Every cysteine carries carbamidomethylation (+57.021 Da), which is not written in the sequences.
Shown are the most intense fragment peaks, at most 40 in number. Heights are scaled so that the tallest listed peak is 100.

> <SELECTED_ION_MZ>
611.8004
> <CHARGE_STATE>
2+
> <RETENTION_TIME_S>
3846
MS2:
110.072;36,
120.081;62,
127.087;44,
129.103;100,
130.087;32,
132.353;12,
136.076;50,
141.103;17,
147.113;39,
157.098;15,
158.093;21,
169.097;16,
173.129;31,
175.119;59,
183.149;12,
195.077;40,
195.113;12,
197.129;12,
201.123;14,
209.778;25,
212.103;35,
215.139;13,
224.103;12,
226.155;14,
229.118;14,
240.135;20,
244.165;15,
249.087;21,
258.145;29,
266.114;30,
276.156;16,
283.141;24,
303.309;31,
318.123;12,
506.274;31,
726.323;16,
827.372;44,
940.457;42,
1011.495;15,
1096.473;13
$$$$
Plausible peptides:
1) NPALTDIYCR, 99%
Modifications: only the fixed ones | Chemical formula: C52H83N15O17S | Theoretical neutral mass: 1221.5812 Da | Mass error: +4.1 ppm | Matched intensity: 35% | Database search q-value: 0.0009 | From protein: Protein PML (Pml, Q60953) | Location: 200-209 | Observed mass: 1221.586 Da | Order not fixed by the main ion series: N1-P2, D6-C9
Marked peaks:
175.119: y1
136.076: immonium Y
827.372: y6
940.457: y7
195.077: b2-NH3
212.103: b2
266.114: b3-NH3
283.141: b3
158.093: y1-NH3
726.323: y5
1011.495: y8
318.123: y2-NH3

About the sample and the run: The biological source of the sample is Mus musculus. The sample: strain: C57BL/6J; material: isolated lung alveolar type 2 cells; genotype: wild type (WT/CreERT). Digestion was done with trypsin. The measurements used Q Exactive HF as the mass spectrometer and HCD for fragmentation.